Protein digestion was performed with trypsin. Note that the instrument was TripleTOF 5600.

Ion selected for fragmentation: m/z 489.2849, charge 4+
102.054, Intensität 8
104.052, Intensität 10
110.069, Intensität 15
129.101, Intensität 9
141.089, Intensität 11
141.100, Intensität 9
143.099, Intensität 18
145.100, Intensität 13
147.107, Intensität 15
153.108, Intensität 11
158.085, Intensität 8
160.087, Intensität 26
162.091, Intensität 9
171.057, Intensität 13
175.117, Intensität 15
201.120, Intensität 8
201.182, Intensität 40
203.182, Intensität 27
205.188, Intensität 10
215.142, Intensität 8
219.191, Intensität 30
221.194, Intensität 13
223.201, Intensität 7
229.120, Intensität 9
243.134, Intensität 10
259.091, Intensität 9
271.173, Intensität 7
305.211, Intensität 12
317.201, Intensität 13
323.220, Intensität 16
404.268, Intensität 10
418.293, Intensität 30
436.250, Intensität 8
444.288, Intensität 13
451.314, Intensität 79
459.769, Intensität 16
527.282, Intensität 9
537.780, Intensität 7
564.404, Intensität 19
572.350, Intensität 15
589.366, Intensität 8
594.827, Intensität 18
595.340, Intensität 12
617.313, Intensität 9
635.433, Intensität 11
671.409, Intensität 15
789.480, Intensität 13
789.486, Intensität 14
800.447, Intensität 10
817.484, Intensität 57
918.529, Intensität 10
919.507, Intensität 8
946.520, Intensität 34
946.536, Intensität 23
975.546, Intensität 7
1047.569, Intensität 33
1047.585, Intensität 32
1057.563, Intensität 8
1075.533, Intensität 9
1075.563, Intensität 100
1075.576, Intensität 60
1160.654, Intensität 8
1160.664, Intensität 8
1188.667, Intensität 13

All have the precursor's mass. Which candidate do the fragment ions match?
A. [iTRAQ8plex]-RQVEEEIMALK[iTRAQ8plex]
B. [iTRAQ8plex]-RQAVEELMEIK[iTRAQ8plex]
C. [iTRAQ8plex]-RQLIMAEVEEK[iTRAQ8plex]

Option A. Looking at matched b and y ions, we get 9 for A, 3 for B and 2 for C.

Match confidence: 0.99
Annotation: 102.054 -> imm(E), 104.052 -> imm(M), 305.211 -> tag ion, 451.314 -> y1, 564.404 -> y2, 572.350 -> b2-17, 589.366 -> b2, 594.827 -> b7^2+, 635.433 -> y3, 671.409 -> b3-17, 789.486 -> a4, 800.447 -> b4-17, 817.484 -> b4, 918.529 -> a5, 946.520 -> b5, 1047.569 -> a6, 1057.563 -> b6-18, 1075.563 -> b6, 1160.654 -> a7, 1188.667 -> b7